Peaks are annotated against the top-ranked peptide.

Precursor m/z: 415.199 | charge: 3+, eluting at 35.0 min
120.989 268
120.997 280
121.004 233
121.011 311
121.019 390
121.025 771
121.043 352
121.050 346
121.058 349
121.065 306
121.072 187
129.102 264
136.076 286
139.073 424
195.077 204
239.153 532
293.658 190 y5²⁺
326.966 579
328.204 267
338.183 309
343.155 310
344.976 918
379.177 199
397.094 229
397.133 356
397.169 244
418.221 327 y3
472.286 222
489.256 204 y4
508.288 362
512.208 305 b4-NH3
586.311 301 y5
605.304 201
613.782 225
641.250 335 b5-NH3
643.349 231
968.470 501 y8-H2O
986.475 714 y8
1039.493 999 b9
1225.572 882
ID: QEDREPAGRW, 99%
PTMs: none
Monoisotopic mass: 1242.5741 Da
Cleavages seen: 5 of 9
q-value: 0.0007
From protein: Pre-B-cell leukemia transcription factor-interacting protein 1 (PBXIP1, Q96AQ6)
Position in protein: 508-517
Species: Homo sapiens
Neutral mass: 1242.575 Da

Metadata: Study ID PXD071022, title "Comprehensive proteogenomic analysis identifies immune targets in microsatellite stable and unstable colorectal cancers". The origin of the sample is Homo sapiens. Sample conditions: material: primary tumor tissue (rectum); clinical group: rectum adenocarcinoma; extract: HLA class I peptides (W6/32 immunoprecipitation). The peptides were not produced by a protease digestion step. Note that the instrument was Orbitrap Ascend.